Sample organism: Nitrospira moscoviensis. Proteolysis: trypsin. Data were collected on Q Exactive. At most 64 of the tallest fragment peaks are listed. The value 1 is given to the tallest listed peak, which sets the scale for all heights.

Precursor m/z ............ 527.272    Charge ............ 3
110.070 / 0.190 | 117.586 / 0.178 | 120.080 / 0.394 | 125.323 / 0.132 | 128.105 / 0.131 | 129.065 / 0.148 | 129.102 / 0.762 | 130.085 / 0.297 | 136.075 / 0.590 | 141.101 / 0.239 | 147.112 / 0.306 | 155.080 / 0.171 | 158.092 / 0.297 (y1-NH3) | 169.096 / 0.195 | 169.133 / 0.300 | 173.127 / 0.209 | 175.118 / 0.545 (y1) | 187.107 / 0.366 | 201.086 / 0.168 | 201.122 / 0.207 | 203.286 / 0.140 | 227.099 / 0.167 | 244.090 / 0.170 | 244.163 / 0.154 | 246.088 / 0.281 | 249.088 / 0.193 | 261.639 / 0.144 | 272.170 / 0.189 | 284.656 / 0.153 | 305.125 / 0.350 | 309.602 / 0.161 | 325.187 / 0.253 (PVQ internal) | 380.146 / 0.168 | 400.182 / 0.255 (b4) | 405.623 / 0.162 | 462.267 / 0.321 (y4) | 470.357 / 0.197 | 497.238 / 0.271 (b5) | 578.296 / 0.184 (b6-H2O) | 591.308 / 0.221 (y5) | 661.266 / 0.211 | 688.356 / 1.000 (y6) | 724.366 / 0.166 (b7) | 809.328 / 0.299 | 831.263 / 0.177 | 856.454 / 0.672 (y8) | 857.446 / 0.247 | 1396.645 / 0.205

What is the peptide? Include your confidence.
QAAEPVQPAPETVSR [high, 99%]

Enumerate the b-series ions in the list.
b4, b5 and b7.

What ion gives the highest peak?
Assignment for m/z 688.356: y6, i.e. the last 6 residues (PETVSR), charge 1+.